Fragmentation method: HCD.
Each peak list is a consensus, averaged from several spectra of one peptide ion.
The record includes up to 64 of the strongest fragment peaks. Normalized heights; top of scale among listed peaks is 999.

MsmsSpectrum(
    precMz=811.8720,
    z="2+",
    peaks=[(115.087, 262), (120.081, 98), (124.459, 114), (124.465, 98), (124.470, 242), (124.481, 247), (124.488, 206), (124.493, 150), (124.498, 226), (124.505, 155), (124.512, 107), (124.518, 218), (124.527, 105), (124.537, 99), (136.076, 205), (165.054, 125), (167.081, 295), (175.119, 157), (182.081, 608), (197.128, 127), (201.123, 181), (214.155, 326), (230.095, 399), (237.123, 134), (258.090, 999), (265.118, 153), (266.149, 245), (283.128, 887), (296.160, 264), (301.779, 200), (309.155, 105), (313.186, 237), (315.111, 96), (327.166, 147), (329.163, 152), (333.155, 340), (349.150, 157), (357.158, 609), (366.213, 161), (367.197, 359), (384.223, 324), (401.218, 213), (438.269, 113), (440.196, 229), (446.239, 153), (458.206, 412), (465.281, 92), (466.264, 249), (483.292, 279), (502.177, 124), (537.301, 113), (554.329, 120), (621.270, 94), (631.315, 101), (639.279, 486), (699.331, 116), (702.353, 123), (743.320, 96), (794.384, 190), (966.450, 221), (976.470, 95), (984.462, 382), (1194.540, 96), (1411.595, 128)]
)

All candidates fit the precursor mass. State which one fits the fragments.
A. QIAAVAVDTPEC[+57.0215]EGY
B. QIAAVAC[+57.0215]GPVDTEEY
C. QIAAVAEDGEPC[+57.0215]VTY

The answer is QIAAVAEDGEPC[+57.0215]VTY, option C.

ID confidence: very strong
Interpreted peaks: 182.08 is y1, 283.13 is y2, 639.28 is y5, 313.19 is b3, 384.22 is b4, 483.29 is b5, 554.33 is b6, 984.46 is b10, 265.12 is y2-H2O, 621.27 is y5-H2O, 296.16 is b3-NH3, 366.21 is b4-H2O, 367.20 is b4-NH3, 465.28 is b5-H2O, 466.26 is b5-NH3, 537.30 is b6-NH3, 966.45 is b10-H2O, 214.16 is a2, 357.16 is int PC[+57.0215]V, 458.21 is int PC[+57.0215]VT, 136.08 is Imm-Y